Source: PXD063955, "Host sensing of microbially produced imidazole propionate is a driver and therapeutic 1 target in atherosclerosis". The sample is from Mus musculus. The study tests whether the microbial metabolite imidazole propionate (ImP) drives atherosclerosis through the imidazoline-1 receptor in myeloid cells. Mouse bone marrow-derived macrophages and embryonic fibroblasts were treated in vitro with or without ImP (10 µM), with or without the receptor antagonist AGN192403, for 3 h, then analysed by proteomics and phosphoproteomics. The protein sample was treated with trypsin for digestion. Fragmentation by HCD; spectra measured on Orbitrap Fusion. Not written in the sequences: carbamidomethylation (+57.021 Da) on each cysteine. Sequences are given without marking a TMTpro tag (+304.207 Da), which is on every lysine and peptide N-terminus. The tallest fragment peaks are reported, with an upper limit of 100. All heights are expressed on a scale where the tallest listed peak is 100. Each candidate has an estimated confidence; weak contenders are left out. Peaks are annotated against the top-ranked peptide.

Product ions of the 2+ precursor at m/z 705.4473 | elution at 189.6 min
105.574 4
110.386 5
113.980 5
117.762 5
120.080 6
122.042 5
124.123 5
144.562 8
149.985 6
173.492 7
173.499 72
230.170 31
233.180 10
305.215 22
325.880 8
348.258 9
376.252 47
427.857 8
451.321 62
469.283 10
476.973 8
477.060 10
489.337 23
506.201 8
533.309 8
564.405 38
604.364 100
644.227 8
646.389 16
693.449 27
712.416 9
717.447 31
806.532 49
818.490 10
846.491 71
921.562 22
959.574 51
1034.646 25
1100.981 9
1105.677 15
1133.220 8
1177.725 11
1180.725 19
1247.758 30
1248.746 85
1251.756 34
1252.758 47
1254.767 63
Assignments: 451.321 y1, 564.405 y2, 693.449 y3, 806.532 y4, 921.562 y5, 1034.646 y6, 376.252 b1, 489.337 b2, 604.364 b3, 717.447 b4, 846.491 b5, 959.574 b6, 348.258 a1, 818.490 a5, 305.215 cleaved tag
Plausible peptides:
1) ALDLELK (confident, 98%)
Modifications: only the fixed ones; Precursor error: +1.0 ppm; Matched intensity: 50%; Cleavages seen: 6 of 6; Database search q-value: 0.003; Residues the ladder does not order: none